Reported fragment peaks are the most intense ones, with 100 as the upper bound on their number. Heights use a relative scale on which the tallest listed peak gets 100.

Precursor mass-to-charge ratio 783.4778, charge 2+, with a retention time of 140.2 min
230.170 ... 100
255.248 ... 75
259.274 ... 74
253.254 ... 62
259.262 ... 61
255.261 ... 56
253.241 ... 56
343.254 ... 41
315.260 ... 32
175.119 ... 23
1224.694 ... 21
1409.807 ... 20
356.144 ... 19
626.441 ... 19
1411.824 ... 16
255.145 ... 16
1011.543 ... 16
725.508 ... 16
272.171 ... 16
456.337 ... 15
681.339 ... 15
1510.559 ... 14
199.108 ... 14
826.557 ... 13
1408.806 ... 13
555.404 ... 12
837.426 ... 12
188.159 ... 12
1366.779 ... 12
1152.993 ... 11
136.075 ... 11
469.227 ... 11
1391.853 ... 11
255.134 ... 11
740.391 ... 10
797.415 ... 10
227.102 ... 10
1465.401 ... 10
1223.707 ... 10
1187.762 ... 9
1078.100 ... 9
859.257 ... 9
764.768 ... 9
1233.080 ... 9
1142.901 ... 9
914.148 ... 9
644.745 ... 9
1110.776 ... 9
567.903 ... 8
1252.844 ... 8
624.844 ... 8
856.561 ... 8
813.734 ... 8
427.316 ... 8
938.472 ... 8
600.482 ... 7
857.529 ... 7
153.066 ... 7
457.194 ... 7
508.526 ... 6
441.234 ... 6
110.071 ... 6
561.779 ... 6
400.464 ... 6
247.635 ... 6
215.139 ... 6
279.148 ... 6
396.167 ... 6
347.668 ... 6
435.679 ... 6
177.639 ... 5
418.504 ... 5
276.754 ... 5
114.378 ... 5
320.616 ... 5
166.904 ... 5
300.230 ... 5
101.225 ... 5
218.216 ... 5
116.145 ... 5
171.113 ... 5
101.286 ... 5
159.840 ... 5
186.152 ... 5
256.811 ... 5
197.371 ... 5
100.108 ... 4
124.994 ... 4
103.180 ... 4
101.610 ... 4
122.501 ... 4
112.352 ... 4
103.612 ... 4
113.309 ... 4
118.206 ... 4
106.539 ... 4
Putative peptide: (+229.16)-LIVAVTPEEIPR (confidence 99%)
Error: +1.2 ppm | Share of listed intensity explained: 25% | Measured neutral mass: 1564.941 Da | Order not fixed by the main ion series: P7-I10
Labelled peaks:
175.119 → y1
230.170 → whole tag
255.145 → y2-NH3
272.171 → y2
315.260 → a1
343.254 → b1
456.337 → b2
555.404 → b3
626.441 → b4
725.508 → b5
740.391 → y6
826.557 → b6
1011.543 → y9

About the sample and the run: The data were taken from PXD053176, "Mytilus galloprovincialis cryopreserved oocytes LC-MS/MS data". Species of origin: Mytilus galloprovincialis. Experimental condition: material: oocytes; multiplexed conditions: seawater control, DMSO 1.5 M, ethylene glycol 1.5 M, each cryoprotectant with flash freezing or monitored slow freezing; fraction: 4. The digestion used trypsin. Instrument of acquisition: LTQ Orbitrap Elite.